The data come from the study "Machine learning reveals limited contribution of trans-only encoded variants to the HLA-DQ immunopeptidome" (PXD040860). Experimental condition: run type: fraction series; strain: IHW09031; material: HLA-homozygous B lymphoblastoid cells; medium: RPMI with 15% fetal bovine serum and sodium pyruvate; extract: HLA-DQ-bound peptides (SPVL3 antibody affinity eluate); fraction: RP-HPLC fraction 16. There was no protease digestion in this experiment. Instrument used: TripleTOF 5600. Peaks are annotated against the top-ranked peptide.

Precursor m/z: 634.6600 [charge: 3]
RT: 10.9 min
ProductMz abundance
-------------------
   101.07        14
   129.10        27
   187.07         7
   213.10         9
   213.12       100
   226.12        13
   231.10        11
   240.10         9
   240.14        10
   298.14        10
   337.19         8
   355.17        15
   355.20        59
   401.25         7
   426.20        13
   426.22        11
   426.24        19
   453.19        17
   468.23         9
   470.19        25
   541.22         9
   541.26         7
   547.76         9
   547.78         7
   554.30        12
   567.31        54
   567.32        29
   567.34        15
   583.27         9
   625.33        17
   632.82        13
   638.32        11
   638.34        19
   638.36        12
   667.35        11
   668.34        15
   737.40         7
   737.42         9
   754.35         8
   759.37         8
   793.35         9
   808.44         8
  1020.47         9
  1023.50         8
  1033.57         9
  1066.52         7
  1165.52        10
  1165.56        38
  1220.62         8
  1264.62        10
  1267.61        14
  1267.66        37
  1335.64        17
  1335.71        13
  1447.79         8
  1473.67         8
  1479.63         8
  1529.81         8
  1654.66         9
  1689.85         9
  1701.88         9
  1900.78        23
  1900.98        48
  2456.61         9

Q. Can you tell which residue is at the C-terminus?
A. Proline, P.

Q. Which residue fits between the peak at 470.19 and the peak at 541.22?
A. Delta = 71.03; match: alanine (A) (residue mass 71.04).

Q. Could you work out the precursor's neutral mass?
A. The calculation (m/z − 1.00728) × 3 returns 1900.958 Da.

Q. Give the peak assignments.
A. 213.12 = y(2) +PP | 567.31 = y(5) +PEK | 638.34 = y(6) +A | 737.42 = y(7) +V | 808.44 = y(8) +A | 213.10 = b(2) +DP | 470.19 = b(4) +QE | 541.22 = b(5) +A | 1023.50 = b(9) | 547.76 = b(10)^2 +A | 1165.56 = b(11) +A | 583.27 = b(11)^2 | 1264.62 = b(12) +V | 632.82 = b(12)^2 | 1335.64 = b(13) +A | 668.34 = b(13)^2 | 1689.85 = b(16) +PEK | 298.14 = APE internal | 337.19 = PEK-18 internal | 355.17 = PQE internal | 355.20 = PEK internal | 426.20 = PQEA internal | 426.24 = EAKP internal | 554.30 = PQEAK internal

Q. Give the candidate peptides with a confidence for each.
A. DPQEAKPQEAAVAPEKPP (0.99)

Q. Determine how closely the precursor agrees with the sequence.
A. From the calculated m/z, 634.6583, an error of +2.7 ppm follows.

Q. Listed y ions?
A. y2, y5, y6, y7 and y8.

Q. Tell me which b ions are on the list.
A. b2, b4, b5, b9, b10, b11, b12, b13 and b16.

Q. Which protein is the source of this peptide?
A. Myristoylated alanine-rich C-kinase substrate (MARCKS, P29966), residues 233 to 250.